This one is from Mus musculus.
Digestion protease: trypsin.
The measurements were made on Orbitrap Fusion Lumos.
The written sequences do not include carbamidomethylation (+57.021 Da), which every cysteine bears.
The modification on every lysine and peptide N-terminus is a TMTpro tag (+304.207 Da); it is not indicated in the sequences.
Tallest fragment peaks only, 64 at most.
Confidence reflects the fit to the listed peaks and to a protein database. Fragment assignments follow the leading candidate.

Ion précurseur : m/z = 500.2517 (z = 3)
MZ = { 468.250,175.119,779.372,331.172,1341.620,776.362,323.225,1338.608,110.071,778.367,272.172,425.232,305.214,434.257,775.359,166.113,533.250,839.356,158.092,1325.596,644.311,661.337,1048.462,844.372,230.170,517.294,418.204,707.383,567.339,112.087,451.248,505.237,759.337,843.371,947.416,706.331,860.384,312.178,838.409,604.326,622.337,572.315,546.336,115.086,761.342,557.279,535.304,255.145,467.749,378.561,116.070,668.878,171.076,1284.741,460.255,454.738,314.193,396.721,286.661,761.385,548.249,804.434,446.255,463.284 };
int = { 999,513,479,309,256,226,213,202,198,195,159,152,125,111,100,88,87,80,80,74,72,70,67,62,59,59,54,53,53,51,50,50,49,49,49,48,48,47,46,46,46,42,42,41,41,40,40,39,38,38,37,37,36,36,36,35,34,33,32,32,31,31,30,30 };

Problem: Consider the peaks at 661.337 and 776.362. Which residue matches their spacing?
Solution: The distance between the peaks is 115.025, which fits the residue mass of aspartate (D), 115.027.

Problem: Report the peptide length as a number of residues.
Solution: A total of 10 residues.

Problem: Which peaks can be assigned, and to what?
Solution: 175.119 [y1], 166.113 [y2^2+], 661.337 [y5], 331.172 [y5^2+], 776.362 [y6], 533.250 [y9^2+], 434.257 [b1], 535.304 [b2], 622.337 [b3], 838.409 [b5], 158.092 [y1-17], 314.193 [y2-17], 557.279 [y4-17], 644.311 [y5-17], 759.337 [y6-17], 860.384 [y7-17], 947.416 [y8-17], 1048.462 [y9-17], 517.294 [b2-18], 604.326 [b3-18], 112.087 [imm. R-17], 305.214 [intact tag]

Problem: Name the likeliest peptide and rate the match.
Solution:
1) ETSTDSNERR (near certain, 99%)

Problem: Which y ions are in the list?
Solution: y1, y2, y5, y6 and y9.

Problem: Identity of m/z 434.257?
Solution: The peak at m/z 434.257 belongs to b1, i.e. the first residue (E), charge 1+.